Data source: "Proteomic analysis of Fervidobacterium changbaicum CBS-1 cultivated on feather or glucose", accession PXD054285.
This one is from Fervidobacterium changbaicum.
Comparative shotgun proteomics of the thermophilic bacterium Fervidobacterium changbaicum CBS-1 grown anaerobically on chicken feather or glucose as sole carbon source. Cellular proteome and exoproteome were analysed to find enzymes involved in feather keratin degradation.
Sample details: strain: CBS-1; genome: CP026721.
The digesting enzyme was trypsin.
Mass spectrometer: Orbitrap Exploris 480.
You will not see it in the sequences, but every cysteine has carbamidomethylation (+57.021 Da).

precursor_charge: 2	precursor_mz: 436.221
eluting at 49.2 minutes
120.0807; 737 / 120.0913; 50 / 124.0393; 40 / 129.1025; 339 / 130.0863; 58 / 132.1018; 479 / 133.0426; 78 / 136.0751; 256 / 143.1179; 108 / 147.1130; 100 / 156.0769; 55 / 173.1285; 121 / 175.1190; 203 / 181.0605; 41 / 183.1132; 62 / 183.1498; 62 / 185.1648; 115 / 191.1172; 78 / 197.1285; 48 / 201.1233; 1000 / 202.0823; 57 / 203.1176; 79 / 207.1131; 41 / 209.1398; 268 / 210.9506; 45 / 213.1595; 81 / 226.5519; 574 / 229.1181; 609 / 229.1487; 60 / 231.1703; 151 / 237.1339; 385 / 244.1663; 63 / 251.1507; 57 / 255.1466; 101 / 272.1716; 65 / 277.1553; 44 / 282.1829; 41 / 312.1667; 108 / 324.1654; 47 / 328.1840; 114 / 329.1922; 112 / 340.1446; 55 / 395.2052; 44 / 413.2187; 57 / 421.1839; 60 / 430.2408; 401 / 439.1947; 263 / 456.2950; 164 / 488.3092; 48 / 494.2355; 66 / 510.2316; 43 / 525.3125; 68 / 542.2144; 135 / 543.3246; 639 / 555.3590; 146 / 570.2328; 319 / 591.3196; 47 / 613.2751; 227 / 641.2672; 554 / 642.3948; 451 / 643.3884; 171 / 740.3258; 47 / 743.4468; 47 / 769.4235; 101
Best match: HVSDMAVL (confidence 99%)
Mods: none
Explained intensity: 25%
Cleavages seen: 6 of 7
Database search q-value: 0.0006
Source protein: Probable glycine dehydrogenase (decarboxylating) subunit 2 (gcvPB, A0ABX5QRC0)
Residues: 342-349
Organism: Fervidobacterium changbaicum
Specificity: one end was not made by the enzyme
Order not fixed by the main ion series: H1-V2
Fragment ions: 132.1018 y(1), 209.1398 a(2), 213.1595 y(2)-18, 231.1703 y(2), 237.1339 b(2), 324.1654 b(3), 421.1839 b(4)-18, 439.1947 b(4), 570.2328 b(5), 613.2751 a(6), 641.2672 b(6)